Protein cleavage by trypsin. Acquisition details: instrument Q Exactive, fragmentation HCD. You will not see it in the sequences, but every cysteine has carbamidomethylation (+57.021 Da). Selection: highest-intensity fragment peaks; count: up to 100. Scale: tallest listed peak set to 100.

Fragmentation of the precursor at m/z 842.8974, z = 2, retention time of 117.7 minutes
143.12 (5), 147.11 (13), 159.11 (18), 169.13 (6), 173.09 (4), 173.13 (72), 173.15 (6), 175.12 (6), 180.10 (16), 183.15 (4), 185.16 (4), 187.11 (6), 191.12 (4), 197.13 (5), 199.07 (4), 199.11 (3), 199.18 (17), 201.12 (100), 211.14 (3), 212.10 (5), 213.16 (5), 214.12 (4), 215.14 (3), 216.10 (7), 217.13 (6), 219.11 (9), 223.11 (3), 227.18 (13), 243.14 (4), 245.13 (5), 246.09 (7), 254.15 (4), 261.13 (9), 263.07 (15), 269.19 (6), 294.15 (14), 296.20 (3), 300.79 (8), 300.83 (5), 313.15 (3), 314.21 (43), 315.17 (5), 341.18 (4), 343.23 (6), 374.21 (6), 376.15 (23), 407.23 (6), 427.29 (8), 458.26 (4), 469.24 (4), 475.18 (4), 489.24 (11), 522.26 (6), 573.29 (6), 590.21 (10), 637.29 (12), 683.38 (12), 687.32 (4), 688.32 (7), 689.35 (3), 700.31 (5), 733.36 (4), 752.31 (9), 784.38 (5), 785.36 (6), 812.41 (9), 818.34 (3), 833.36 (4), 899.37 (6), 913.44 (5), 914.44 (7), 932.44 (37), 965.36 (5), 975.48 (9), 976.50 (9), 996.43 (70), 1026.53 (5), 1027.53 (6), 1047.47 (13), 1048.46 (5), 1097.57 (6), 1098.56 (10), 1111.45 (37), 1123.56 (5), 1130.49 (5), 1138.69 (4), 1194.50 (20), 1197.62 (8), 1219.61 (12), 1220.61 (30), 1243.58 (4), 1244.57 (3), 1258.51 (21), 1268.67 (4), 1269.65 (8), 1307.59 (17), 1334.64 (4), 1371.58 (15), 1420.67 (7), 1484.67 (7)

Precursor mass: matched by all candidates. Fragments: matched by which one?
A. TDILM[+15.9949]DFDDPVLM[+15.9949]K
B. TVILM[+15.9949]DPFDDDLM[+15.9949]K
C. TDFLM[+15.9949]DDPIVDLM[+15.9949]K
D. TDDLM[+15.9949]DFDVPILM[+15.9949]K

It's B: TVILM[+15.9949]DPFDDDLM[+15.9949]K. The b and y ions that match come to 3 for A, 16 for B, 4 for C and 3 for D.

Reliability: 0.99
Explained peaks: 147.11 y1; 294.15 y2; 407.23 y3; 522.26 y4; 637.29 y5; 752.31 y6; 899.37 y7; 996.43 y8; 1111.45 y9; 1258.51 y10; 1371.58 y11; 1484.67 y12; 201.12 b2; 314.21 b3; 427.29 b4; 689.35 b6; 343.23 y3-CH4SO; 573.29 y5-CH4SO; 688.32 y6-CH4SO; 932.44 y8-CH4SO; 1047.47 y9-CH4SO; 1194.50 y10-CH4SO; 1307.59 y11-CH4SO; 1420.67 y12-CH4SO; 296.20 b3-H2O; 173.13 a2; 185.16 int(VI-CO); 199.18 int(IL-CO); 213.16 int(VI); 217.13 int(PF-CO); 227.18 int(IL); 245.13 int(PF); 261.13 int(LM[+15.9949]); 263.07 int(M[+15.9949]D); 374.21 int(ILM[+15.9949]); 376.15 int(LM[+15.9949]D); 475.18 int(DPFD); 489.24 int(ILM[+15.9949]D); 590.21 int(PFDDD)